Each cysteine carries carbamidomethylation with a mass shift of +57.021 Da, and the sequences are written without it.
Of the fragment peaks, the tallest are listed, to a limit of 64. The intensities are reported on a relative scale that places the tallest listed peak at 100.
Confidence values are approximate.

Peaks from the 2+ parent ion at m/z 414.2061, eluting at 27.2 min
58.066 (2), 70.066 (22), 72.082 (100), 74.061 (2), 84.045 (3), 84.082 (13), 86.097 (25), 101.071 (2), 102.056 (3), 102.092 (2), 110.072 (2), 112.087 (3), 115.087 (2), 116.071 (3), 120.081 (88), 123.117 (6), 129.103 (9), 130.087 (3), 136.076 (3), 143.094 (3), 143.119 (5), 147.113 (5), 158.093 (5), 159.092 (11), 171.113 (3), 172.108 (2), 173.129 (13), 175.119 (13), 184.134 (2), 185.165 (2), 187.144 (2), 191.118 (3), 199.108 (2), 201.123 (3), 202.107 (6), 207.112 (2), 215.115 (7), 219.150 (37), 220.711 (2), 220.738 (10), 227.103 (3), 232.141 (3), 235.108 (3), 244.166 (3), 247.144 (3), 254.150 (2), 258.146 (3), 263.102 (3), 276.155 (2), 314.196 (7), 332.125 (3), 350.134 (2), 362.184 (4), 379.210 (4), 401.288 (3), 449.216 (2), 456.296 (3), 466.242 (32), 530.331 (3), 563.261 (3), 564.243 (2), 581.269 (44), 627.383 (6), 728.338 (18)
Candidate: VFDSFGR
Match probability: 99%
PTMs: none
Calculated mass: 826.3974 Da
Precursor mass error: +0.4 ppm
Bonds covered: 6 of 6
Neutral mass: 826.398 Da
Fragment matches:
175.12,y1 +R
232.14,y2 +G
379.21,y3 +F
466.24,y4 +S
581.27,y5 +D
728.34,y6 +F
247.14,b2 +VF
158.09,y1-17
215.12,y2-17
362.18,y3-17
449.22,y4-17
563.26,y5-18
564.24,y5-17
219.15,a2
207.11,internal SF-28
235.11,internal SF
263.10,internal FD
332.13,internal FDS-18
350.13,internal FDS
72.08,Imm-V
112.09,Imm-R-17
120.08,Imm-F

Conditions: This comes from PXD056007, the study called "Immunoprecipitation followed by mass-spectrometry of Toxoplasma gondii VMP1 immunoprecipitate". The sample was taken from Toxoplasma gondii RH. Peptides were generated by digestion with trypsin. Tandem mass spectra were obtained on Q Exactive HF by means of HCD fragmentation.